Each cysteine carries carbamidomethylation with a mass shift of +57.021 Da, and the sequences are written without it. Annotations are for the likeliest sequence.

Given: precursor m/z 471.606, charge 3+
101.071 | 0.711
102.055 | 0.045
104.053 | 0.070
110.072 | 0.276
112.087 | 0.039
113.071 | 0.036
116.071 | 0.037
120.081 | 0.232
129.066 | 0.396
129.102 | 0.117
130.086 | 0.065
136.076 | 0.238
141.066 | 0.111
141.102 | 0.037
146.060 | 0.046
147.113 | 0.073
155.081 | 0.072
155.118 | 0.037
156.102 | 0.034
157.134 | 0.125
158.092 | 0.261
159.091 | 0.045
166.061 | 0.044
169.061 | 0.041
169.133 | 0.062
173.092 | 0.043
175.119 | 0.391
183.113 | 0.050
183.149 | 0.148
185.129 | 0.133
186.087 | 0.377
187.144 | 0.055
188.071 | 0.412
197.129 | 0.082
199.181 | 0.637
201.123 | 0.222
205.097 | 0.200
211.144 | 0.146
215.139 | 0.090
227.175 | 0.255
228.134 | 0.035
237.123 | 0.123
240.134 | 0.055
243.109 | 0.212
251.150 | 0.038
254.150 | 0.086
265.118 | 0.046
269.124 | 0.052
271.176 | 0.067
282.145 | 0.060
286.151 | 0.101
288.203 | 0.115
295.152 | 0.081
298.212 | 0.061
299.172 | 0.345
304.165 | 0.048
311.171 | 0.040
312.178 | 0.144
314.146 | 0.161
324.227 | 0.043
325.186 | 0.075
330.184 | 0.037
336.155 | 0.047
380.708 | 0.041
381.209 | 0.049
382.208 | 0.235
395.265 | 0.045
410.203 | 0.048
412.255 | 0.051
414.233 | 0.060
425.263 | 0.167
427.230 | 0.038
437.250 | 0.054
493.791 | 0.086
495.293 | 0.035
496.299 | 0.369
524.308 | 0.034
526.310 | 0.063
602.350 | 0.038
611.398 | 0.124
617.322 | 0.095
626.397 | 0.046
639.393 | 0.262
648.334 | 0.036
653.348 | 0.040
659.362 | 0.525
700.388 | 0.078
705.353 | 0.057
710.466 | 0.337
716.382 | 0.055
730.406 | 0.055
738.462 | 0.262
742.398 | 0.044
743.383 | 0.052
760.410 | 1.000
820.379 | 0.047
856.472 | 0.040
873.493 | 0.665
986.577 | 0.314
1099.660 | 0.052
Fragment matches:
y6+ 760.410
a2+ 101.071
y7+ 873.493
int(II-CO) 199.181
y5+ 659.362
b2+ 129.066
y1+ 175.119
int(AN) 186.087
y4+ 496.299
int(NAI) 299.172
y8+ 986.577
Imm-H 110.072
y1-NH3+ 158.092
int(II) 227.175
Imm-Y 136.076
b3+ 243.109
y3+ 425.263
b4+ 314.146
y2+ 312.178
int(AI) 185.129
int(AI-CO) 157.134
int(TY-CO) 237.123
a4+ 286.151
int(IT) 215.139
y8++ 493.791
int(IT-H2O) 197.129
y2-NH3+ 295.152
int(AII) 298.212
int(IT-CO) 187.144
y7++ 437.250
y6-NH3+ 743.383
y9+ 1099.660
int(NAII) 412.255
b5-NH3+ 410.203
int(TYA) 336.155
int(TY) 265.118
y6-H2O+ 742.398
y6++ 380.708
y7-NH3+ 856.472
Imm-R-NH3 112.087
int(LH) 251.150
b5+ 427.230
y5++ 330.184
Ranked matches: {"GANAIIITYALHR": 0.99}
PTMs: none; Molecular formula: C64H105N19O17; Theoretical neutral mass: 1411.7936 Da; Explained intensity: 64%; Backbone bonds with an ion: 11 of 12; Precursor neutral mass: 1411.796 Da; Order taken from the database: G1-A2

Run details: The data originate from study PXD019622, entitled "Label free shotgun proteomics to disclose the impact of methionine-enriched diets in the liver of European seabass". Sampled organism(s): Dicentrarchus labrax. Experimental condition: material: liver; time: 85 days of feeding. The sample was digested using trypsin. MS/MS acquired on Q Exactive.